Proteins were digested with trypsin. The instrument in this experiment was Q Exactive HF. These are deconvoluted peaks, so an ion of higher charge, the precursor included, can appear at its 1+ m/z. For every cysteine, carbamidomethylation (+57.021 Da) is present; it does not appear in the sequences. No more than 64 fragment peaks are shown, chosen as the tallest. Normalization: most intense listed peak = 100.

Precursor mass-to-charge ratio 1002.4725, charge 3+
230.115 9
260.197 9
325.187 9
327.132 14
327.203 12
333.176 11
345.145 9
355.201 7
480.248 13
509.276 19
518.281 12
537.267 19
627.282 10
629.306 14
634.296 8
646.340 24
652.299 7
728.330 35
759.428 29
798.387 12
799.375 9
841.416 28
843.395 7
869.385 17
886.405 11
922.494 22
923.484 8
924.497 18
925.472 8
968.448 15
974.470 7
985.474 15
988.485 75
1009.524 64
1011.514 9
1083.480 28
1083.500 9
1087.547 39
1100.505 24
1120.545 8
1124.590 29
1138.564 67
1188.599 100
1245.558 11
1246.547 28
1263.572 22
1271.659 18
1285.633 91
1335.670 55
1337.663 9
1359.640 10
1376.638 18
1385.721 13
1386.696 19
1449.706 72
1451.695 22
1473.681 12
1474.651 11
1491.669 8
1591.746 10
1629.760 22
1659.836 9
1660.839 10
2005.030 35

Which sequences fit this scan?
QESYQHIVDYIDTQFESYLQEELK, confident, 99%

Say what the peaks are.
a2+ at 230.115, y2+ at 260.197, b3-H2O+ at 327.132, b3+ at 345.145, y4+ at 518.281, y5-NH3+ at 629.306, y5+ at 646.340, y6+ at 759.428, b7-NH3+ at 869.385, b7+ at 886.405, y7+ at 922.494, b8-NH3+ at 968.448, b8+ at 985.474, y8+ at 1009.524, b9-NH3+ at 1083.480, b9+ at 1100.505, y9-H2O+ at 1120.545, y9+ at 1138.564, b10-H2O+ at 1245.558, b10-NH3+ at 1246.547, b10+ at 1263.572, y10+ at 1285.633, b11-NH3+ at 1359.640, b11+ at 1376.638, b12-H2O+ at 1473.681, b12-NH3+ at 1474.651, b12+ at 1491.669, y13+ at 1629.760